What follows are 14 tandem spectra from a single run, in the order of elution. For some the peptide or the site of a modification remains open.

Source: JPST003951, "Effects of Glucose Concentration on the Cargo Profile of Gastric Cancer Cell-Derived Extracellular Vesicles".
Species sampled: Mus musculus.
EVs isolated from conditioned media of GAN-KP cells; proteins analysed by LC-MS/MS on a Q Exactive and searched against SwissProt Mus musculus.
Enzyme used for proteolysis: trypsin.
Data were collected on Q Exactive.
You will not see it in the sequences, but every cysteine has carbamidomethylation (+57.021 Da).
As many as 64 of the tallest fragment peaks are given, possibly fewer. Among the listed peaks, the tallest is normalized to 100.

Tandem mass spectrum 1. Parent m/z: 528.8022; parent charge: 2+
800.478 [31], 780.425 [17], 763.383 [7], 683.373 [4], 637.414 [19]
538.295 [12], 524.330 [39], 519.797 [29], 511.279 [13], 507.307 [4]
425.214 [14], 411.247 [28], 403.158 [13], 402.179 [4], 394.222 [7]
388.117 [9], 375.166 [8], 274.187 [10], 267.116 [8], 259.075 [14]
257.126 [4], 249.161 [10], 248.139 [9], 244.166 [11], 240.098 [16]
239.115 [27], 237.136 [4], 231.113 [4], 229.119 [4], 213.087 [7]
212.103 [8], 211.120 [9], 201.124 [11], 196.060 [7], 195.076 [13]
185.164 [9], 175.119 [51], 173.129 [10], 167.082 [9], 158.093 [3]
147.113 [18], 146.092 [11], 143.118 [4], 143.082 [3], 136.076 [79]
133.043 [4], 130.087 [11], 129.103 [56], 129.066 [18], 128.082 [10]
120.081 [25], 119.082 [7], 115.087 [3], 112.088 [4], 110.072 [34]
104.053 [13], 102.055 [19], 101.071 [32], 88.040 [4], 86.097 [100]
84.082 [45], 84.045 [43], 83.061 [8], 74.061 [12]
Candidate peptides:
* QQYILHVR (0.99)
Theoretical neutral mass: 1055.5876 Da
Protein match: Cadherin-1 (Cdh1, P09803)
Species: Mus musculus
Precursor neutral mass: 1055.590 Da
Peak labels: y1 = 175.119 | y2 = 274.187 | y3 = 411.247 | y4 = 524.330 | y5 = 637.414 | y6 = 800.478 | b2 = 257.126 | y1-NH3 = 158.093 | y3-NH3 = 394.222 | y4-NH3 = 507.307 | b2-H2O = 239.115 | b2-NH3 = 240.098 | b3-H2O = 402.179 | b3-NH3 = 403.158 | a1 = 101.071 | prec-H2O 2+ = 519.797 | internal HV = 237.136 | imm(Q-NH3) = 84.045 | imm(L/I) = 86.097 | imm(H) = 110.072 | imm(R-NH3) = 112.088 | imm(Y) = 136.076

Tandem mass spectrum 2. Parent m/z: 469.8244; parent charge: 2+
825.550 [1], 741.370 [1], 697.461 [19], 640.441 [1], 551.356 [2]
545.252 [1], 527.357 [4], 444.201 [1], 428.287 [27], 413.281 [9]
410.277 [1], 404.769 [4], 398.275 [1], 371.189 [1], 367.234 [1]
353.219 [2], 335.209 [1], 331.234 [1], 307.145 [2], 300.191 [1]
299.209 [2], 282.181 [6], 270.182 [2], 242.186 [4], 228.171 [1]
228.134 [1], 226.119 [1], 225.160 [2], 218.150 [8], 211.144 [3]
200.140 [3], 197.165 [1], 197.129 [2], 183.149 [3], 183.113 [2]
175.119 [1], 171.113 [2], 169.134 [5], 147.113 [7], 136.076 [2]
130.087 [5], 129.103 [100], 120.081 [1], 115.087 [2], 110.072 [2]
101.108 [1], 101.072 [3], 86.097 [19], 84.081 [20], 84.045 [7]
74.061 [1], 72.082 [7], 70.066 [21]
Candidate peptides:
* LKGIVPLAK (0.99)
Theoretical neutral mass: 937.6324 Da
Protein match: Protein disulfide-isomerase A3 (Pdia3, P27773)
Species: Mus musculus
Precursor neutral mass: 937.634 Da
Peak labels: y1 = 147.113 | y2 = 218.150 | y3 = 331.234 | y4 = 428.287 | y5 = 527.357 | y6 = 640.441 | y7 = 697.461 | y8 = 825.550 | y8 2+ = 413.281 | b2 = 242.186 | b3 = 299.209 | y1-H2O = 129.103 | y1-NH3 = 130.087 | y2-H2O = 200.140 | y4-H2O = 410.277 | y8-NH3 2+ = 404.769 | b2-NH3 = 225.160 | b3-NH3 = 282.181 | internal VP-CO = 169.134 | internal GI = 171.113 | internal PL-CO = 183.149 | internal VP = 197.129 | internal PL = 211.144 | internal GIV = 270.182 | internal GIVP = 367.234 | internal KGIV = 398.275 | imm(P) = 70.066 | imm(V) = 72.082 | imm(K-NH3) = 84.081 | imm(L/I) = 86.097 | imm(K) = 101.108

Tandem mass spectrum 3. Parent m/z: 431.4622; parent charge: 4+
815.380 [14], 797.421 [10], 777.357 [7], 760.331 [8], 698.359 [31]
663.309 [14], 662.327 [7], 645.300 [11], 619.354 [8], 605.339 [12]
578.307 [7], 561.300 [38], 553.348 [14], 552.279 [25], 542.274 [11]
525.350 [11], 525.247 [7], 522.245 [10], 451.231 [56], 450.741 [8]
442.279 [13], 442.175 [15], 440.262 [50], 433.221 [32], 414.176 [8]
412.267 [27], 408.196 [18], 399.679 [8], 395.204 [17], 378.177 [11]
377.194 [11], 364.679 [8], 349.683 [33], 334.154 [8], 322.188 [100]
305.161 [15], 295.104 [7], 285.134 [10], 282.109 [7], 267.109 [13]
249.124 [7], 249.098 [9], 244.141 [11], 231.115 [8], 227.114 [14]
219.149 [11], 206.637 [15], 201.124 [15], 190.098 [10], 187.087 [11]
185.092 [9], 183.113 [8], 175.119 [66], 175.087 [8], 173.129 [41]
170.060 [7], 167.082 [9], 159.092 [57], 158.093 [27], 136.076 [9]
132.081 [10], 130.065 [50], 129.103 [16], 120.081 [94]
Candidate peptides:
* KEHFWSIDQTEFR (0.99)
Theoretical neutral mass: 1721.8162 Da
Protein match: Myoferlin (Myof, Q69ZN7)
Species: Mus musculus
Precursor neutral mass: 1721.820 Da
Peak labels: y1 = 175.119 | y2 = 322.188 | y3 = 451.231 | y4 = 552.279 | b3 = 395.204 | b4 = 542.274 | b5 2+ = 364.679 | b6 = 815.380 | b6 2+ = 408.196 | y1-NH3 = 158.093 | y2-NH3 = 305.161 | y3-H2O = 433.221 | y5-H2O = 662.327 | y5-NH3 = 663.309 | y6-H2O = 777.357 | b3-H2O = 377.194 | b3-NH3 = 378.177 | b4-NH3 = 525.247 | b6-NH3 2+ = 399.679 | internal SI-CO = 173.129 | internal SI-H2O = 183.113 | internal SI = 201.124 | internal EH-H2O = 249.098 | internal EH = 267.109 | internal HF = 285.134 | internal FW = 334.154 | internal EHF = 414.176 | imm(F) = 120.081 | imm(W) = 159.092

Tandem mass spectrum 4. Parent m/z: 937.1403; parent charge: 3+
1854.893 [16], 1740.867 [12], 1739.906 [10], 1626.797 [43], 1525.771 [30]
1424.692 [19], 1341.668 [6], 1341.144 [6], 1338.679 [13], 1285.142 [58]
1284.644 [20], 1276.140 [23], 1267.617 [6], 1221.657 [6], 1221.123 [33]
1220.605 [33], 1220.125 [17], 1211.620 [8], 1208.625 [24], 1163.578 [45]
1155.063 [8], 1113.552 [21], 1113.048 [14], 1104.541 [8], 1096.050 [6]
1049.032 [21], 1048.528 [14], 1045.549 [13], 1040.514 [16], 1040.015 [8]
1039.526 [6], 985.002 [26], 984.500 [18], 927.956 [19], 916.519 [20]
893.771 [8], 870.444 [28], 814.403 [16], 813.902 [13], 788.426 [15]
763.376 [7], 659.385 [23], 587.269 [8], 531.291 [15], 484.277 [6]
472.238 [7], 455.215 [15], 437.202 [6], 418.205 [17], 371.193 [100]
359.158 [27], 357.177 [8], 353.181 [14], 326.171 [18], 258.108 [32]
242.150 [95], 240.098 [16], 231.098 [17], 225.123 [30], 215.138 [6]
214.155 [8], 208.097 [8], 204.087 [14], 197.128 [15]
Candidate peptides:
* IQEITEQLDITTSEYEKEKLNER (0.99)
Theoretical neutral mass: 2808.4029 Da
Protein match: 60 kDa heat shock protein, mitochondrial (Hspd1, P63038)
Species: Mus musculus
Precursor neutral mass: 2808.399 Da
Peak labels: y3 = 418.205 | y4 = 531.291 | y5 = 659.385 | y6 = 788.426 | y7 = 916.519 | y9 = 1208.625 | y11 = 1424.692 | y12 2+ = 763.376 | y13 = 1626.797 | y13 2+ = 813.902 | y14 2+ = 870.444 | y15 = 1854.893 | y15 2+ = 927.956 | y16 2+ = 984.500 | y17 2+ = 1048.528 | y18 2+ = 1113.048 | y19 2+ = 1163.578 | y20 2+ = 1220.125 | b2 = 242.150 | b3 = 371.193 | b4 = 484.277 | y17-H2O 2+ = 1039.526 | y17-NH3 2+ = 1040.015 | y18-NH3 2+ = 1104.541 | y19-NH3 2+ = 1155.063 | b2-NH3 = 225.123 | b3-H2O = 353.181 | a2 = 214.155 | internal IT-H2O = 197.128 | internal IT = 215.138 | internal TE = 231.098 | internal QE-H2O = 240.098 | internal QE = 258.108 | internal QLD = 357.177 | internal TEQ = 359.158 | internal QEIT = 472.238 | y13 2+ isotope = 814.403 | y16 2+ isotope = 985.002 | y17-NH3 2+ isotope = 1040.514 | y17 2+ isotope = 1049.032 | y18 2+ isotope = 1113.552

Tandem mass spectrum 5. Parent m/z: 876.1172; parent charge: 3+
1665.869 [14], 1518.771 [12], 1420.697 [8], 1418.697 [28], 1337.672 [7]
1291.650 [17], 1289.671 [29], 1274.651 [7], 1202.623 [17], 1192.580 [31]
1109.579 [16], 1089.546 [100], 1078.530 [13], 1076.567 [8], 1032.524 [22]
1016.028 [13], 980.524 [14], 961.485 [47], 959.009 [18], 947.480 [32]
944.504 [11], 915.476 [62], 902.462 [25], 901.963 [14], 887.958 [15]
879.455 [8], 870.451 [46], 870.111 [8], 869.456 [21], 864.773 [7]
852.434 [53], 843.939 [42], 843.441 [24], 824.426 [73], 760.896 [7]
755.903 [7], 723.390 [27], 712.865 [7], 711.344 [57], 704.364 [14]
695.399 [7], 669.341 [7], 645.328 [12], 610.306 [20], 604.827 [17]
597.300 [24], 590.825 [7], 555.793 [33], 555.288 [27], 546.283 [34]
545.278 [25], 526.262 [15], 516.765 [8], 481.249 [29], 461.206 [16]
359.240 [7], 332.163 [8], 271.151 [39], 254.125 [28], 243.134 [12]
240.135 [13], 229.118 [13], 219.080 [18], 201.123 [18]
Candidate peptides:
* NRPGNALEKEVESIGAHLNAYSTR (0.99)
Theoretical neutral mass: 2625.3259 Da
Protein match: Cytochrome b-c1 complex subunit 1, mitochondrial (Uqcrc1, Q9CZ13)
Species: Mus musculus
Precursor neutral mass: 2625.330 Da
Peak labels: y4 = 526.262 | y5 = 597.300 | y6 = 711.344 | y7 = 824.426 | y8 = 961.485 | y8 2+ = 481.249 | y9 = 1032.524 | y9 2+ = 516.765 | y10 = 1089.546 | y10 2+ = 545.278 | y11 = 1202.623 | y12 = 1289.671 | y12 2+ = 645.328 | y13 = 1418.697 | y16 2+ = 887.958 | b2 = 271.151 | b6 = 610.306 | b7 = 723.390 | b8 = 852.434 | b9 = 980.524 | b10 = 1109.579 | b10 2+ = 555.288 | b11 2+ = 604.827 | b12 = 1337.672 | b12 2+ = 669.341 | b13 2+ = 712.865 | b16 = 1665.869 | b17 2+ = 901.963 | y16-NH3 2+ = 879.455 | b2-NH3 = 254.125 | b10-H2O 2+ = 546.283 | b14-NH3 2+ = 760.896 | a7 = 695.399 | prec-H2O 3+ = 870.111 | prec-NH3 3+ = 870.451 | internal SI = 201.123 | internal EV = 229.118 | internal LE = 243.134 | b10 2+ isotope = 555.793 | b17 2+ isotope = 902.462

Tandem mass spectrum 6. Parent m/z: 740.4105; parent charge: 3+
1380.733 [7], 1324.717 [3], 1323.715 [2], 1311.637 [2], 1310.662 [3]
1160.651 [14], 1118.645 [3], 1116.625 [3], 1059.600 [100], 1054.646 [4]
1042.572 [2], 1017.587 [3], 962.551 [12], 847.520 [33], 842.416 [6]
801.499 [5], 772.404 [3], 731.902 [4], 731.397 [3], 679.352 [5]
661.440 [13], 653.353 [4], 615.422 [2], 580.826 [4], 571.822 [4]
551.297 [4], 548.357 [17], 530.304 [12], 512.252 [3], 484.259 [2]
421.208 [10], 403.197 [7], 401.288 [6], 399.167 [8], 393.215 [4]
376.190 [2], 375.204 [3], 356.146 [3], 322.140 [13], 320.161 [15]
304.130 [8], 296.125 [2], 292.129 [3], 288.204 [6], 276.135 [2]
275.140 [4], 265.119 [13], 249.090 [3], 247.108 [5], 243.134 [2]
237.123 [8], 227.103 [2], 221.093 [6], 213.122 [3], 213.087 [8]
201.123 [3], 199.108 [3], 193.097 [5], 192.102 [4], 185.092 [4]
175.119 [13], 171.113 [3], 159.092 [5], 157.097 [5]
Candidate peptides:
* ALLELQLEPKELYQTFQR (0.60)
* something unlisted (0.40)
Precursor neutral mass: 2218.210 Da
Peak labels: y1 = 175.119 | y4 = 551.297 | y5 = 679.352 | y6 = 842.416 | b10-NH3 = 1118.645

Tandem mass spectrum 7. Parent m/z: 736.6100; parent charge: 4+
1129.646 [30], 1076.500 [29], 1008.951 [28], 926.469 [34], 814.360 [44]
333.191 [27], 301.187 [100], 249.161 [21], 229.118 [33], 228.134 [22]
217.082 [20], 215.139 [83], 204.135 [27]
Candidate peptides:
* LTDDQLIKEFLSGSYCFHGGVGWWK (0.60)
* something unlisted (0.40)
Precursor neutral mass: 2942.411 Da
Peak labels: y2 = 333.191 | y8 = 926.469 | y14 2+ = 814.360 | y17 2+ = 1008.951 | b2 = 215.139 | internal TD = 217.082

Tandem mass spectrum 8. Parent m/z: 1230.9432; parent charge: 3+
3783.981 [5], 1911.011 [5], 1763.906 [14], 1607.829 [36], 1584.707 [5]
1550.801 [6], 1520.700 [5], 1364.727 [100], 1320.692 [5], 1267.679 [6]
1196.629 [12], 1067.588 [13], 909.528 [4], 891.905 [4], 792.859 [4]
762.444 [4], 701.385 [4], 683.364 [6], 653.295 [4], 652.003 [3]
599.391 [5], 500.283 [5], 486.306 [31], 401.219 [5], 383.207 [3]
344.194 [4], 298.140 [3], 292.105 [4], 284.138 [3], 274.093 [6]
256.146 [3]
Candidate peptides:
* KKPWM[Oxidation]TFCSSEWPVFGVGWPAEGTFYLPTIR (0.90)
Theoretical neutral mass: 3689.7840 Da
Protein match: LOC72520 protein (LOC72520, Q811J2)
Species: Mus musculus
Precursor neutral mass: 3689.808 Da
Peak labels: y4 = 486.306 | y5 = 599.391 | y6 = 762.444 | y7 = 909.528 | y9 = 1067.588 | y10 = 1196.629 | y11 = 1267.679 | y12 = 1364.727 | y13 = 1550.801 | y14 = 1607.829 | y16 = 1763.906 | y17 = 1911.011 | b5 2+ = 344.194 | b12 = 1584.707 | b12 2+ = 792.859 | b12-CH4SO = 1520.700 | internal PAE = 298.140 | internal WPV = 383.207 | internal PVFG = 401.219

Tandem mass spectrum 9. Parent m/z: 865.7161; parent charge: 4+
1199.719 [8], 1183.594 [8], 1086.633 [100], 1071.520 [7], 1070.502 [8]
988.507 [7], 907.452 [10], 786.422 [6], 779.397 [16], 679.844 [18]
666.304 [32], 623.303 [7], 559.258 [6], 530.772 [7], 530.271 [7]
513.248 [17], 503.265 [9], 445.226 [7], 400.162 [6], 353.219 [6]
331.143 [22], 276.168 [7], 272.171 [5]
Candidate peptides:
* DAPQFKPNFAELVLVNPSPVLIYQISSSETR (0.90)
Theoretical neutral mass: 3458.8086 Da
Protein match: Squalene monooxygenase (Sqle, P52019)
Species: Mus musculus
Precursor neutral mass: 3458.835 Da
Peak labels: y2 = 276.168 | y6 = 666.304 | y7 = 779.397 | y8 = 907.452 | y9 = 1070.502 | y10 = 1183.594 | b5 = 559.258 | b11 2+ = 623.303 | b12 2+ = 679.844 | y8-H2O 2+ = 445.226

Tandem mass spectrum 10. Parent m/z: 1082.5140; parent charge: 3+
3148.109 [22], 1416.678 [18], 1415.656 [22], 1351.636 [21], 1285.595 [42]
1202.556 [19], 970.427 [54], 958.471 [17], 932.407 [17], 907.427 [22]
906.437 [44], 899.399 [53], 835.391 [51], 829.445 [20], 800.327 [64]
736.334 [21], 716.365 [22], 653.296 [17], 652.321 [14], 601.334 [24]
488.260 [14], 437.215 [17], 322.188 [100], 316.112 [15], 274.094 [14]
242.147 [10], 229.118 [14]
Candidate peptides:
* KMDLIDLEDETIDAEVMNSLAVTM[Oxidation]DDFR (0.90)
Theoretical neutral mass: 3244.4825 Da
Protein match: Transitional endoplasmic reticulum ATPase (Vcp, Q01853)
Species: Mus musculus
Precursor neutral mass: 3244.520 Da
Peak labels: y2 = 322.188 | y3 = 437.215 | y6 = 800.327 | y7 = 899.399 | y8 = 970.427 | y12 = 1415.656 | b4 = 488.260 | b5 = 601.334 | b6 = 716.365 | b7 = 829.445 | b10 = 1202.556 | b11 2+ = 652.321 | b12 = 1416.678 | y7-CH4SO = 835.391 | y8-CH4SO = 906.437 | y12-CH4SO = 1351.636 | b11-H2O = 1285.595 | b16-NH3 2+ = 907.427 | internal DL = 229.118 | internal DAE = 316.112

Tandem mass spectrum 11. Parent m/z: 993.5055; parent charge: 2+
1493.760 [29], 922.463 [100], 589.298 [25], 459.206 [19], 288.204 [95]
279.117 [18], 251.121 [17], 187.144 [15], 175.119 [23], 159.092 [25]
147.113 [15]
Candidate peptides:
* MFTLEDTLLGYIADDLR (0.90)
Theoretical neutral mass: 1984.9816 Da
Protein match: ADP-ribosyl cyclase/cyclic ADP-ribose hydrolase 1 (Cd38, P56528)
Species: Mus musculus
Precursor neutral mass: 1984.996 Da
Peak labels: y1 = 175.119 | y2 = 288.204 | y5 = 589.298 | y8 = 922.463 | y13 = 1493.760 | b2 = 279.117 | a2 = 251.121

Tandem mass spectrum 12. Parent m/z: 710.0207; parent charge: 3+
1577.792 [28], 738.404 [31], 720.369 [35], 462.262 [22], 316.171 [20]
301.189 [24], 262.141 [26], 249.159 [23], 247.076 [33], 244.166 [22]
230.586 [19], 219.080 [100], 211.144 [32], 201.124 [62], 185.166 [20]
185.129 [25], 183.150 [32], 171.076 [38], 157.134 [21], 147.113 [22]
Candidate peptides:
* DMESLLPLMNM[Oxidation]VIYSIDK (0.50)
* DMESLLPLM[Oxidation]NMVIYSIDK (0.40)
Protein match: PAT complex subunit CCDC47 (Ccdc47, Q9D024)
Species: Mus musculus
Precursor neutral mass: 2127.040 Da
Peak labels for the leading candidate: y1 = 147.113 | y2 = 262.141 | y4 = 462.262 | y6 = 738.404 | y12 2+ = 720.369 | b2 = 247.076 | a2 = 219.080 | internal LP-CO = 183.150 | internal SL = 201.124 | internal LP = 211.144

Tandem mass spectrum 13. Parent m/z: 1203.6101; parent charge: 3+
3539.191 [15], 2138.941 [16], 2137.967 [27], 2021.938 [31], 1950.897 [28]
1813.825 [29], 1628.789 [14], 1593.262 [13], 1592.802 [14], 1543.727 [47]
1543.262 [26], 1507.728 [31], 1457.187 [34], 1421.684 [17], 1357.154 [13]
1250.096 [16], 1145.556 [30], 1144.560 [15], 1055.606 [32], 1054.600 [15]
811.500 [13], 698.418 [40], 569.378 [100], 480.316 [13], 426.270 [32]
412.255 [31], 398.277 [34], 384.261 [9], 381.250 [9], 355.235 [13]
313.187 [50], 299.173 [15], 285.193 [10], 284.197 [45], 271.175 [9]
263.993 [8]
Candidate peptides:
* LLGAAVATAETLTFLDAHCECFYGWLEPLLAR (0.90)
Theoretical neutral mass: 3607.7843 Da
Protein match: Polypeptide N-acetylgalactosaminyltransferase 3 (Galnt3, P70419)
Species: Mus musculus
Precursor neutral mass: 3607.808 Da
Peak labels: y5 = 569.378 | y5 2+ = 285.193 | y6 = 698.418 | y7 = 811.500 | y9 = 1054.600 | y14 = 1813.825 | y15 = 1950.897 | y16 = 2021.938 | b3 = 284.197 | b4 = 355.235 | b5 = 426.270 | y12-NH3 = 1507.728 | a5 = 398.277 | internal GAAV = 299.173 | internal LGAA = 313.187

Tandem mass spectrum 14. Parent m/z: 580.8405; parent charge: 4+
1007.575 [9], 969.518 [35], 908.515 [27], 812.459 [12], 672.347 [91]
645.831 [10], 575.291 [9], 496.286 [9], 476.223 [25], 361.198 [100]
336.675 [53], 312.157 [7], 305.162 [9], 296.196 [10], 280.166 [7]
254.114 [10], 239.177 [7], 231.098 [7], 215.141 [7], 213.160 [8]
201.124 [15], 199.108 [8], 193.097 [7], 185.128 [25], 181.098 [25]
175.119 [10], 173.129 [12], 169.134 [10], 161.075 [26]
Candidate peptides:
* ALVTEVAAGLLSLLPTVPVDWR (0.90)
Theoretical neutral mass: 2319.3202 Da
Protein match: Wolframin (Wfs1, P56695)
Species: Mus musculus
Precursor neutral mass: 2319.333 Da
Peak labels: y1 = 175.119 | y2 = 361.198 | y3 = 476.223 | y4 = 575.291 | y5 = 672.347 | y5 2+ = 336.675 | y8 = 969.518 | b2 = 185.128 | b9 = 812.459 | b5-H2O = 496.286 | internal VT-CO = 173.129 | internal PT-H2O = 181.098 | internal PT = 199.108 | internal VT = 201.124 | internal LV = 213.160 | internal TE = 231.098 | internal VPV = 296.196 | internal PVD = 312.157